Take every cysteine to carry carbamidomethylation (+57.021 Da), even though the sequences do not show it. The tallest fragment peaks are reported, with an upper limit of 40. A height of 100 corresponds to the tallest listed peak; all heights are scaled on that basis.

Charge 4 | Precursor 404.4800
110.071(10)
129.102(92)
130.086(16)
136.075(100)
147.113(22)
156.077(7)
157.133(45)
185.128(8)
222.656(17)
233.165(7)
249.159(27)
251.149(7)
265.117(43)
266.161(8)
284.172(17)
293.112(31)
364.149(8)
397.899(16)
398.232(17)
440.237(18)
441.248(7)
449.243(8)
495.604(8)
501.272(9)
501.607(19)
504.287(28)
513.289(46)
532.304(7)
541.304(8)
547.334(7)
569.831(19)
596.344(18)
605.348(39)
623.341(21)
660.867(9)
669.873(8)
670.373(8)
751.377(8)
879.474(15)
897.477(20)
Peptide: LYEALKENEKLHK, 0.90
Elemental formula: C73H119N19O22 | Matched intensity: 82% | Bonds covered: 8 of 12 | Precursor neutral mass: 1613.891 Da
Fragment assignments: 110.071 imm(H) | 129.102 y(1)-H2O+ | 130.086 y(1)-NH3+ | 136.075 imm(Y) | 147.113 y(1)+ | 157.133 int. AL-CO | 185.128 int. AL | 249.159 a(2)+ | 251.149 int. LH | 265.117 int. YE-CO | 266.161 y(2)-H2O+ | 284.172 y(2)+ | 293.112 int. YE | 364.149 int. YEA | 440.237 y(7)-H2O++ | 449.243 y(7)++ | 501.272 y(12)+++ | 504.287 y(8)-H2O++ | 513.289 y(8)++ | 569.831 y(9)++ | 596.344 y(10)-H2O++ | 605.348 y(10)++ | 660.867 y(11)-H2O++ | 669.873 y(11)++ | 670.373 y(11)++ M+1 | 879.474 y(7)-H2O+ | 897.477 y(7)+

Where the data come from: Source species: Homo sapiens. These are HCD spectra.